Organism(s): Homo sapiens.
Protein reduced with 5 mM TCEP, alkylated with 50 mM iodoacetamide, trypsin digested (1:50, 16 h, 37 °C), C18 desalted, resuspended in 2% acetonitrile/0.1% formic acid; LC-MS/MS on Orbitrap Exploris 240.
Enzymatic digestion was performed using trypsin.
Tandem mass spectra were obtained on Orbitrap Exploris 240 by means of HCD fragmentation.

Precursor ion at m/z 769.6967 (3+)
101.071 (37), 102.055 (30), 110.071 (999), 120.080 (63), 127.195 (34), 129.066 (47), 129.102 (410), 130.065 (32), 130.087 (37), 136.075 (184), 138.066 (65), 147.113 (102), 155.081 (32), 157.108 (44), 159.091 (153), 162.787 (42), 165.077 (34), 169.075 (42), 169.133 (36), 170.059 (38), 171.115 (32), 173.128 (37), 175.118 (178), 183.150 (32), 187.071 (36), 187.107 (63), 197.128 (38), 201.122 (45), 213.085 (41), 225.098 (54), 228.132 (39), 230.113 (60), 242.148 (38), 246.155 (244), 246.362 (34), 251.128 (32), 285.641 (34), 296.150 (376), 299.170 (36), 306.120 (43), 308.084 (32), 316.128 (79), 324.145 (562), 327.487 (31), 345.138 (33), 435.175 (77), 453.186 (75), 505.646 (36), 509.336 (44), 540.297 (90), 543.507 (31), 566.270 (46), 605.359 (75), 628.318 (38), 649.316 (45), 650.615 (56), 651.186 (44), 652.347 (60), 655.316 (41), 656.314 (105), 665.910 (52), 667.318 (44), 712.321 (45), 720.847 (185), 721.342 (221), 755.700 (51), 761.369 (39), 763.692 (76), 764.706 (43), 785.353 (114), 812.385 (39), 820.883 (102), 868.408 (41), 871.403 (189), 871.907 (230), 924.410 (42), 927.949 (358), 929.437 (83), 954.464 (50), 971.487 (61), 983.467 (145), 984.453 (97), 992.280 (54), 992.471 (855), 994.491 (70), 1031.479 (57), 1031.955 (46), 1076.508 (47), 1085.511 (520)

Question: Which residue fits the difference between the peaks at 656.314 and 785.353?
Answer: The difference is 129.039, which corresponds to glutamate (E), residue mass 129.043.

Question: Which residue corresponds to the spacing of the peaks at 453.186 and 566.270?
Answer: They sit 113.084 apart, and that matches leucine or isoleucine (L/I) (residue mass 113.084).

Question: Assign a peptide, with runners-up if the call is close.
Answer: HWELTAEGEEIAREGSHEAR, 0.99

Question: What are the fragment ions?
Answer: {"110.071": "H immonium", "992.471": "y18 2+", "324.145": "b2", "1085.511": "y19 2+", "296.150": "a2", "927.949": "y17 2+", "246.155": "y2", "871.907": "y16 2+ iso1", "721.342": "y13 2+ iso1", "871.403": "y16 2+", "720.847": "y13 2+", "175.118": "y1", "159.091": "W immonium", "983.467": "y18-H2O 2+", "785.353": "y7", "656.314": "y6", "820.883": "y15 2+", "316.128": "internal WE", "435.175": "b3-H2O", "763.692": "prec-H2O 3+", "453.186": "b3", "225.098": "internal SH", "1076.508": "y19-H2O 2+", "566.270": "b4", "667.318": "b5", "157.108": "y1-H2O", "924.410": "b8", "187.071": "internal EG", "102.055": "E immonium"}

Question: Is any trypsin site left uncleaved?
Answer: The number of missed sites is 1: after R13.

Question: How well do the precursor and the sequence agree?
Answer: The expected m/z is 769.6965, making the error +0.3 ppm.